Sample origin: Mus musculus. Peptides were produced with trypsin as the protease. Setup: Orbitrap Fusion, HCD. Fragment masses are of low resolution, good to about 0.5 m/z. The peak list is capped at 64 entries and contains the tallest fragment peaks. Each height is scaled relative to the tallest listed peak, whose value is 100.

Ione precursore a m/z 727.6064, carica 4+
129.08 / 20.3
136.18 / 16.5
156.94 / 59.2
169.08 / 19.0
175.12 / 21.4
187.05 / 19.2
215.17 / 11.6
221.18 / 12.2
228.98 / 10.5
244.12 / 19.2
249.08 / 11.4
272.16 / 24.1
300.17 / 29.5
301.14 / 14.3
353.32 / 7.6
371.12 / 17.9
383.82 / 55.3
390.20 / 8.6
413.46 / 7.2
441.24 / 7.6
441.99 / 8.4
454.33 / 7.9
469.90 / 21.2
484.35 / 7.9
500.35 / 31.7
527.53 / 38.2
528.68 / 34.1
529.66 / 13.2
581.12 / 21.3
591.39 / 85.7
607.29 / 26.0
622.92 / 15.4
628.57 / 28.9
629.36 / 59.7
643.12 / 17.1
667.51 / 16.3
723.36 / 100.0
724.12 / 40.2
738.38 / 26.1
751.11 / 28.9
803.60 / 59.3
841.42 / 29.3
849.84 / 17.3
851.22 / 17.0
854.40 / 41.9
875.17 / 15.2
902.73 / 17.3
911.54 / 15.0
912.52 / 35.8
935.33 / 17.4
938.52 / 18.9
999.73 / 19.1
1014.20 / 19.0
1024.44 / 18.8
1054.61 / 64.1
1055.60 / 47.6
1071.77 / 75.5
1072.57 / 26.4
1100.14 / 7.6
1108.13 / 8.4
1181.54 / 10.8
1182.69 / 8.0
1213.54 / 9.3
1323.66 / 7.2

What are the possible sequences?
RFMGNSSEDALDRELTFGDHELVIR (99%)

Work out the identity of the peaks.
175.12: y1, 500.35: y4, 629.36: y5, 383.82: y6^2+, 441.24: y7^2+, 938.52: y8, 469.90: y8^2+, 1108.13: y19^2+, 1024.44: b9, 1323.66: b12, 1014.20: b18^2+, 1071.77: b19^2+, 803.60: b21^3+, 129.08: a1, 841.42: b22^3+ or y14-H2O^2+, 723.36: prec-H2O^4+